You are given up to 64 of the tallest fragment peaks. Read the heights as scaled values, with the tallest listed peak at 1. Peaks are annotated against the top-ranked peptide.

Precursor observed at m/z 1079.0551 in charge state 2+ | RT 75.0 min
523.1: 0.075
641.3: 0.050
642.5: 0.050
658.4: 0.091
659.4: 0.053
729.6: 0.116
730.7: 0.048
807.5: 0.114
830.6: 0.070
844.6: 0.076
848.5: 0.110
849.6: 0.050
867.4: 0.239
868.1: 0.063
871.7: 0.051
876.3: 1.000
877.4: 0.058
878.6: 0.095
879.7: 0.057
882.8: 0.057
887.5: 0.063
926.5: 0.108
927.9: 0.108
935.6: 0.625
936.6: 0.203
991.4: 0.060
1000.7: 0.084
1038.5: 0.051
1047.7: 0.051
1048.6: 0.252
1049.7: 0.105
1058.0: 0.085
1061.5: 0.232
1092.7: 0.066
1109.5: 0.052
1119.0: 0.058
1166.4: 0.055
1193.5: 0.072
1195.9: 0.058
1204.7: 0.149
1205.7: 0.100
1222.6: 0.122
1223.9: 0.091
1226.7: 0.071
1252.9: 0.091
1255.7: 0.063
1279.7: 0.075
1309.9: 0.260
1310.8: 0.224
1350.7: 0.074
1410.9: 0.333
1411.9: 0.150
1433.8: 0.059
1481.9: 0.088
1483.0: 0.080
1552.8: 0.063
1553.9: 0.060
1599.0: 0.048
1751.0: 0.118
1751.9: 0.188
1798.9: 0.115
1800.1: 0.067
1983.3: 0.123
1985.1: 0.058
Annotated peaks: 807.5 = y7, 878.6 = y8 +A, 935.6 = y9 +G, 1048.6 = y10 +L, 1195.9 = y11 +F, 1252.9 = y12 +G, 1309.9 = y13 +G, 1410.9 = y14 +T, 1481.9 = y15 +A, 1552.8 = y16 +A, 1751.0 = y18 +PT, 876.3 = y18(2+), 926.5 = y19(2+) +T, 848.5 = b9, 1109.5 = b12 +GGF, 1222.6 = b13 +L, 1279.7 = b14 +G, 1350.7 = b15 +A, 1599.0 = b17 +TM(+15.99), 1798.9 = b19 +SL, 1983.3 = b21 +AI, 658.4 = b7-H2O, 729.6 = b8-H2O, 830.6 = b9-H2O, 887.5 = b10-H2O, 1204.7 = b13-H2O, 1433.8 = b16-H2O, 730.7 = b8-H2O M+1, 849.6 = b9 M+1, 879.7 = y8 M+1, 936.6 = y9 M+1, 1049.7 = y10 M+1, 1205.7 = b13-H2O M+1, 1310.8 = y13 M+1, 1411.9 = y14 M+1, 1483.0 = y15 M+1, 1553.9 = y16 M+1, 1800.1 = b19 M+1
Call: SAFTPTAATGGFLGATM(+15.99)SLAIR
Posterior probability: 99%
Modified residues: oxidation on M17
Chemical formula: C95H153N25O30S
Calculated mass: 2156.0936 Da
Mass error: +1.0 ppm
Backbone bonds with an ion: 15 of 21
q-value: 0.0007
Observed mass: 2156.096 Da
Stretches of unproven order: S1-F3, P5-T6, T16-M17, S18-L19, A20-I21

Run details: The sample is from Clostridioides difficile 050-P50-2011. Sample details: material: cells (cytoplasmic proteome); genotype: wild type; treatment: high iron; dose: 15 µM iron; time: exponential growth phase; medium: Clostridium difficile minimal medium (CDMM). Proteolysis: trypsin. MS instrument: LTQ Orbitrap Elite | fragmentation: CID. Fragment tolerance: 0.5 m/z.